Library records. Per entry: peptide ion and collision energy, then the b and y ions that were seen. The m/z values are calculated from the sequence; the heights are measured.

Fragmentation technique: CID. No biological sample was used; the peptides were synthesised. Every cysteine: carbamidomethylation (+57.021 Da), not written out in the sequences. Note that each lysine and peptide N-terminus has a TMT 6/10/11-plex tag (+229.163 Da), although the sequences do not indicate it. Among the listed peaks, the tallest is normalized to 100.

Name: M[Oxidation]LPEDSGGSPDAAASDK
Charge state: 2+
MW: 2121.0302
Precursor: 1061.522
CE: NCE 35
mass/charge|Relative [%]|Annotation
376.276|29.0|y1
377.206|13.0|b1
490.290|13.0|b2
491.303|6.0|y2
578.335|10.0|y3
649.372|11.0|y4
716.385|5.0|b4
720.409|8.0|y5
768.355|15.0|y14 2+
791.446|71.0|y6
816.881|8.0|y15 2+
831.412|57.0|b5
873.423|4.0|y16 2+
906.473|3.0|y7
918.444|4.0|b6
975.465|4.0|b7
1003.526|32.0|y8
1032.487|6.0|b8
1090.558|6.0|y9
1119.519|12.0|b9
1147.579|6.0|y10
1204.601|11.0|y11
1291.633|100.0|y12
1331.599|30.0|b11
1402.636|3.0|b12
1406.660|11.0|y13
1473.673|5.0|b13
1535.702|1.0|y14
1544.710|5.0|b14
1631.742|3.0|b15
1632.755|39.0|y15
1745.839|9.0|y16
1746.769|21.0|b16

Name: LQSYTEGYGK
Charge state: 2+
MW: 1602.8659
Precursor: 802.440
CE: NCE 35
mass/charge|Relative [%]|Annotation
343.254|32.0|b1
376.276|10.0|y1
433.297|29.0|y2
471.313|36.0|b2
558.345|23.0|b3
596.361|12.0|y3
653.382|100.0|y4
721.408|32.0|b4
782.425|24.0|y5
822.456|19.0|b5
883.472|46.0|y6
951.498|63.0|b6
1008.520|13.0|b7
1046.536|35.0|y7
1133.568|52.0|y8
1171.583|24.0|b8
1228.605|11.0|b9
1261.626|48.0|y9

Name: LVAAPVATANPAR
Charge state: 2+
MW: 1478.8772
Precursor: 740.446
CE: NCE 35
mass/charge|Relative [%]|Annotation
315.172|15.0|y6 2+
343.254|43.0|b1
442.323|40.0|b2
448.751|1.0|y9 2+
457.252|2.0|y4
513.360|56.0|b3
528.289|3.0|y5
569.322|1.0|y12 2+
584.397|71.0|b4
629.337|5.0|y6
681.450|2.0|b5
700.374|8.0|y7
780.518|7.0|b6
799.442|3.0|y8
851.555|7.0|b7
896.495|100.0|y9
952.603|4.0|b8
967.532|37.0|y10
1023.640|5.0|b9
1038.569|58.0|y11
1137.637|2.0|y12
1137.683|62.0|b10
1234.736|1.0|b11
1305.773|5.0|b12

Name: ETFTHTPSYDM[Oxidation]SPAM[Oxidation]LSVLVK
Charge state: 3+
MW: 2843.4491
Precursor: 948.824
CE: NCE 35
mass/charge|Relative [%]|Annotation
359.213|8.3|b1
376.276|79.2|y1
423.221|4.2|b5 2+
444.310|4.2|y6 2+
460.260|6.2|b2
473.745|12.5|b6 2+
475.344|50.0|y2
517.828|4.2|y7 2+
522.272|4.2|b7 2+
553.346|4.2|y8 2+
565.788|6.2|b8 2+
588.428|79.2|y3
601.873|16.7|y9 2+
607.329|10.4|b3
645.389|14.6|y10 2+
647.319|6.2|b9 2+
687.497|43.8|y4
704.833|29.2|b10 2+
708.377|20.8|b4
718.906|8.3|y11 2+
774.529|100.0|y5
776.420|18.8|y12 2+
778.350|29.2|b11 2+
821.866|35.4|b12 2+
845.435|60.4|b5
857.951|12.5|y13 2+
870.393|20.8|b13 2+
887.613|95.8|y6
901.468|20.8|y14 2+
905.911|54.2|b14 2+
979.429|47.9|b15 2+
1000.518|27.1|y16 2+
1034.648|20.8|y7
1035.971|37.5|b16 2+
1043.536|16.7|b7
1069.047|6.2|y17 2+
1079.487|27.1|b17 2+
1105.685|10.4|y8
1119.571|27.1|y18 2+
1129.021|14.6|b18 2+
1130.568|12.5|b8
1185.563|54.2|b19 2+
1202.738|54.2|y9
1235.098|14.6|b20 2+
1243.629|8.3|y20 2+
1289.770|14.6|y10
1293.631|12.5|b9
1408.658|18.8|b10
1436.805|12.5|y11
1551.832|6.2|y12
1555.694|6.2|b11
1642.726|6.2|b12
1739.778|14.6|b13

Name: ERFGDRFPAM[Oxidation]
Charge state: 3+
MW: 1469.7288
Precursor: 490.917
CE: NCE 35
mass/charge|Relative [%]|Annotation
258.161|16.7|b2 2+
417.719|100.0|b5 2+
481.212|33.3|y4
637.313|33.3|y5
653.349|33.3|b9 2+

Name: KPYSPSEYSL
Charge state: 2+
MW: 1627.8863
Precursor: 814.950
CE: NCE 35
mass/charge|Relative [%]|Annotation
559.834|19.0|b6 2+
587.428|41.0|b1
624.355|100.0|b7 2+
684.481|1.0|b2
695.325|11.0|y6
705.887|58.0|b8 2+
749.403|68.0|b9 2+
782.357|4.0|y7
847.544|7.0|b3
934.576|14.0|b4
1042.473|18.0|y9
1118.661|2.0|b6
1247.704|6.0|b7
1410.767|1.0|b8

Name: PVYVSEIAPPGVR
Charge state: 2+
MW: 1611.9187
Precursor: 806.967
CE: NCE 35
mass/charge|Relative [%]|Annotation
274.187|6.1|y2
331.209|3.0|y3
426.291|30.3|b2
428.262|3.0|y4
525.314|66.7|y5
589.355|48.5|b3
596.352|36.4|y6
643.859|97.0|y12 2+
688.423|42.4|b4
709.436|51.5|y7
775.455|69.7|b5
838.478|18.2|y8
904.498|51.5|b6
925.510|54.5|y9
1017.582|45.5|b7
1024.579|45.5|y10
1088.619|100.0|b8
1187.642|48.5|y11
1286.710|15.1|y12
1339.746|6.1|b11
1438.814|21.2|b12

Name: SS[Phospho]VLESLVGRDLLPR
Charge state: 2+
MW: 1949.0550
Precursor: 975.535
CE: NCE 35
mass/charge|Relative [%]|Annotation
272.172|2.0|y2
317.202|1.0|b1
385.256|6.0|y3
463.283|2.0|y8 2+
484.201|1.0|b2
498.340|100.0|y4
583.269|2.0|b3
613.367|13.0|y5
627.862|3.0|y11 2+
669.355|3.0|b10 2+
684.404|2.0|y12 2+
696.353|9.0|b4
726.868|2.0|b11 2+
733.938|10.0|y13 2+
769.468|7.0|y6
783.411|4.0|b12 2+
817.437|5.0|y14 2+
825.396|16.0|b5
826.489|20.0|y7
839.953|31.0|b13 2+
888.479|7.0|b14 2+
912.428|82.0|b6
925.558|23.0|y8
1025.512|2.0|b7
1038.642|6.0|y9
1124.580|6.0|b8
1125.674|34.0|y10
1181.602|1.0|b9
1254.716|7.0|y11
1337.703|7.0|b10
1367.801|7.0|y12
1452.730|29.0|b11
1466.869|4.0|y13
1565.814|4.0|b12
1633.867|2.0|y14
1678.898|14.0|b13
1775.951|3.0|b14

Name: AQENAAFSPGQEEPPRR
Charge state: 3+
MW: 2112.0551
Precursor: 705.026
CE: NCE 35
mass/charge|Relative [%]|Annotation
214.640|2.0|y3 2+
263.166|100.0|y4 2+
301.207|5.0|b1
327.688|13.0|y5 2+
331.220|1.0|y2
392.209|1.0|y6 2+
428.273|7.0|y3
429.266|8.0|b2
456.238|2.0|y7 2+
484.749|2.0|y8 2+
525.326|29.0|y4
533.275|33.0|y9 2+
558.308|16.0|b3
576.791|11.0|y10 2+
650.326|8.0|y11 2+
654.368|5.0|y5
672.351|14.0|b4
685.844|7.0|y12 2+
721.363|4.0|y13 2+
743.389|18.0|b5
778.384|24.0|y14 2+
783.411|2.0|y6
814.426|40.0|b6
906.935|13.0|y16 2+
961.494|29.0|b7
968.491|3.0|y8
969.979|58.0|b16 2+
1048.526|52.0|b8
1065.544|8.0|y9
1152.576|2.0|y10
1202.600|1.0|b10
1330.659|1.0|b11
1459.702|10.0|b12
1588.744|50.0|b13

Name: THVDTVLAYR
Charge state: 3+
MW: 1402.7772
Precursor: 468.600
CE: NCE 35
mass/charge|Relative [%]|Annotation
175.119|3.0|y1
234.642|10.0|b2 2+
261.655|2.0|y4 2+
284.176|14.0|b3 2+
311.190|1.0|y5 2+
331.218|10.0|b1
338.182|9.0|y2
341.690|94.0|b4 2+
361.713|1.0|y6 2+
392.214|54.0|b5 2+
409.219|43.0|y3
419.227|32.0|y7 2+
441.748|24.0|b6 2+
468.277|4.0|b2
498.290|11.0|b7 2+
522.303|100.0|y4
533.808|8.0|b8 2+
567.345|6.0|b3
615.340|1.0|b9 2+
621.372|22.0|y5
682.372|4.0|b4
722.420|30.0|y6
783.420|2.0|b5
837.446|28.0|y7
882.488|2.0|b6
936.515|1.0|y8

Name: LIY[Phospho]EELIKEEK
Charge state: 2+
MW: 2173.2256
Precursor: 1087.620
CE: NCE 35
mass/charge|Relative [%]|Annotation
343.254|14.0|b1
376.276|35.0|y1
456.338|19.0|b2
505.318|24.0|y2
552.855|2.0|y5 2+
609.397|3.0|y6 2+
634.361|24.0|y3
673.918|5.0|y7 2+
699.368|10.0|b3
738.440|4.0|y8 2+
770.943|7.0|b8 2+
828.411|26.0|b4
835.465|8.0|b9 2+
859.955|28.0|y9 2+
899.986|33.0|b10 2+
916.497|24.0|y10 2+
957.453|50.0|b5
991.619|100.0|y4
1070.537|56.0|b6
1104.703|49.0|y5
1183.621|62.0|b7
1217.787|42.0|y6
1346.830|30.0|y7
1475.872|18.0|y8
1540.879|25.0|b8
1669.922|22.0|b9
1718.902|42.0|y9
1798.964|24.0|b10
1831.986|7.0|y10